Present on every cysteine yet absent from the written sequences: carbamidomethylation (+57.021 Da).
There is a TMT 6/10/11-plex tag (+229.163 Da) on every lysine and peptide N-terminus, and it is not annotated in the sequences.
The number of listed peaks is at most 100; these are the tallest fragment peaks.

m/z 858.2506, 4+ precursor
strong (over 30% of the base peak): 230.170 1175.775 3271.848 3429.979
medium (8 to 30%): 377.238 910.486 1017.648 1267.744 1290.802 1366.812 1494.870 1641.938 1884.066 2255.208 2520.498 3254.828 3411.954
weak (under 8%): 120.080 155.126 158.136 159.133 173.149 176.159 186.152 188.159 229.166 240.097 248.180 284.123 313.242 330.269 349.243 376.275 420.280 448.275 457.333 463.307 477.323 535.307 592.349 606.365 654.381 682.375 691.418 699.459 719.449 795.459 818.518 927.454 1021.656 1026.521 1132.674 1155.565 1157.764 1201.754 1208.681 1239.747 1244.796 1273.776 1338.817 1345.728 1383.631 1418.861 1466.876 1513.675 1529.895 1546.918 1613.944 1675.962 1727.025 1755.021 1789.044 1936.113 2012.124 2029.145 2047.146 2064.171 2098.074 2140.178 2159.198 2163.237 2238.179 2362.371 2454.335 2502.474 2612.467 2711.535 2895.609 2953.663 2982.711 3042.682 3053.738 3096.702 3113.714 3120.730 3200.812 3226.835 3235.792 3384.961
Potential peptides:
1. FASFIDKVQFLEQQN[Deamidated]KVLETK [99%]
Mods: deamidation on N15
Chemical formula: C148[13C]16H261N31[15N]4O43
Monoisotopic mass: 3428.9731 Da
Share of listed intensity explained: 74%
Backbone bonds with an ion: 20 of 20
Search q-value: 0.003
Source protein: Keratin, type II cytoskeletal 4 (KRT4, P19013)
Interpreted peaks:
120.080: immonium F
230.170: intact tag
349.243: a1
376.275: y1
377.238: b1
420.280: a2
448.275: b2
457.333: int(KV)
477.323: y2
535.307: b3
606.365: y3
654.381: a4
682.375: b4
699.459: int(KVLE)
719.449: y4
795.459: b5
818.518: y5
910.486: b6
1157.764: y6-H2O
1175.775: y6
1239.747: a7
1267.744: b7
1273.776: y7-NH3
1290.802: y7
1338.817: a8
1366.812: b8
1418.861: y8
1466.876: a9
1494.870: b9
1529.895: y9-NH3
1546.918: y9
1613.944: a10
1641.938: b10
1675.962: y10
1727.025: a11
1755.021: b11
1789.044: y11
1884.066: b12
1936.113: y12
2012.124: b13
2047.146: y13-NH3
2064.171: y13
2140.178: b14
2163.237: y14
2238.179: b15-NH3
2255.208: b15
2502.474: y15-H2O
2520.498: y15
2612.467: b16
2711.535: b17
2953.663: b19
2982.711: y19
3053.738: y20
3429.979: p

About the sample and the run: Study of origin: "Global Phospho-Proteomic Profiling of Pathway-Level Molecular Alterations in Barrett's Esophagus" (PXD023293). The sample is from Homo sapiens. The sample: material: esophageal biopsy; multiplexed: Barrett's esophagus, paired adjacent normal and non-Barrett's control biopsies. Proteolytic enzyme: trypsin. Acquired on Q Exactive HF-X. Note that fragments of known charge are reported as if singly charged.